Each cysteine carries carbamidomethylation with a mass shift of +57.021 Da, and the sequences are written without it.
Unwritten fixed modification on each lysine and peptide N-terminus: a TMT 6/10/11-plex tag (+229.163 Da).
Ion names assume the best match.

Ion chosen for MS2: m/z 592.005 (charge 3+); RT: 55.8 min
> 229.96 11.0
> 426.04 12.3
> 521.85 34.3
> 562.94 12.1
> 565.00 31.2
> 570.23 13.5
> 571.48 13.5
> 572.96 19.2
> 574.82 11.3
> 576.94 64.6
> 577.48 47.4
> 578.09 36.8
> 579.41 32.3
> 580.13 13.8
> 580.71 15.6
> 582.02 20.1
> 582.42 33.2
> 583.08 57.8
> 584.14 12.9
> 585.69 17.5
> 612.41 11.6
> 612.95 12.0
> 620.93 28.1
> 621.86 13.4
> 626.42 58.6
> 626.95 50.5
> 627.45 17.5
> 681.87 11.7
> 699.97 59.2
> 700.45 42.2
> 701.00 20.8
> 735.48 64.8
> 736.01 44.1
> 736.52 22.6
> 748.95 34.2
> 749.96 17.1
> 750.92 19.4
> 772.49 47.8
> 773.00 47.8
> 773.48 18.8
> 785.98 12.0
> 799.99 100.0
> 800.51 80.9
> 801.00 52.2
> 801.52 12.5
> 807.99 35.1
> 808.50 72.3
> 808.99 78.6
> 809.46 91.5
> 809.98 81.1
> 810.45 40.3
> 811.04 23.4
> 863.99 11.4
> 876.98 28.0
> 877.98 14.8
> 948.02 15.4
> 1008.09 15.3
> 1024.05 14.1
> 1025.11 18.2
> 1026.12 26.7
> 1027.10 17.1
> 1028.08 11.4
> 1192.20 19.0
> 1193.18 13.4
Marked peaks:
521.85 → y4
620.93 → y5 +V
748.95 → y6 +Q
876.98 → y8 +GA
948.02 → y9 +A
1192.20 → y11 +PF
426.04 → b2 +PV
582.02 → b3 +R
1025.11 → b8
576.94 → b9^2 +Q
626.42 → b10^2 +V
699.97 → b11^2 +F
735.48 → b12^2 +A
799.99 → b13^2 +E
585.69 → precursor-H2O^3
621.86 → y5 iso1
749.96 → y6 iso1
877.98 → y8 iso1
1193.18 → y11 iso1
Sequences that fit:
1. PVRPFAGAQVFAER, probability 99%
Mods: only the fixed ones
Formula: C79[13C]4H129N22[15N]O20
Intensity explained: 31%
Bond coverage: 10 of 13
Source protein: Meteorin (METRN, Q9UJH8)
Position in protein: 85-98
Measured neutral mass: 1772.993 Da

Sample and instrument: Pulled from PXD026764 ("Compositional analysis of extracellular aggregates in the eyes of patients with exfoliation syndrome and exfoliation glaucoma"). The sample originates from Homo sapiens. The peptides come from proteins digested with trypsin. The spectra come from Orbitrap Fusion, and fragmentation was by CID. Fragment masses are of low resolution, good to about 0.5 m/z.